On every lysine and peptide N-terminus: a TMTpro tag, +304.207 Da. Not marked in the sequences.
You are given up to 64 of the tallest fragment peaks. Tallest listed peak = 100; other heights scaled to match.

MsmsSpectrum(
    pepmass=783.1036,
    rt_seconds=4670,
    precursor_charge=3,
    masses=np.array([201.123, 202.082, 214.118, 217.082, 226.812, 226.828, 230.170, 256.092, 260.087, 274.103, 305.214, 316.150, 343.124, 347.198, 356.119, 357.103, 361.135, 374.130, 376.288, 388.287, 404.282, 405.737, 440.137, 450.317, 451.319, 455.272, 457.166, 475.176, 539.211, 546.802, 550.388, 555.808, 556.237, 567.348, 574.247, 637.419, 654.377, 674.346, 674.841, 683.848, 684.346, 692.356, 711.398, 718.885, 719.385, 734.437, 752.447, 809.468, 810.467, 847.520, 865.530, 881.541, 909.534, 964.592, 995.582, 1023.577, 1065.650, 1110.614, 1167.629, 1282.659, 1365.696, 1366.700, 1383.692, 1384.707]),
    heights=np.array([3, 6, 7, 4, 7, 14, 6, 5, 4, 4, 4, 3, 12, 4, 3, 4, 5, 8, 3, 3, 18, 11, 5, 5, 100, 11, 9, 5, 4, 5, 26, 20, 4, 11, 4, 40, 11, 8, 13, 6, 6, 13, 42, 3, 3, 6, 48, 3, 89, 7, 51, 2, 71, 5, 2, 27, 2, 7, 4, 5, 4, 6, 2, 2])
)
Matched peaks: 201.123 = internal-TV; 202.082 = internal-NS; 214.118 = internal-VN; 217.082 = internal-DT; 256.092 = internal-GDT-H2O; 260.087 = internal-SGD; 274.103 = internal-GDT; 305.214 = tag ion; 316.150 = internal-DTV; 361.135 = internal-SGDT; 374.130 = internal-NSGD; 376.288 = a1; 404.282 = b1; 451.319 = y1; 550.388 = y2; 567.348 = b2; 637.419 = y3; 654.377 = b3; 711.398 = b4; 734.437 = y4-H2O; 752.447 = y4; 810.467 = b5; 847.520 = y5-H2O; 865.530 = y5; 881.541 = a6; 909.534 = b6; 964.592 = y6; 995.582 = a7; 1023.577 = b7; 1065.650 = y7; 1110.614 = b8; 1167.629 = b9; 1282.659 = b10; 1365.696 = b11-H2O; 1366.700 = b11-H2O iso1
Top candidate: VYSGVVNSGDTVLN[Deamidated]SVK, high
Error: -1.6 ppm | Share of listed intensity explained: 77% | Backbone bonds with an ion: 16 of 16 | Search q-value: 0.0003 | Observed mass: 2346.289 Da

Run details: Proteolysis was carried out with trypsin. Measurements were performed with Orbitrap Fusion Lumos as the instrument.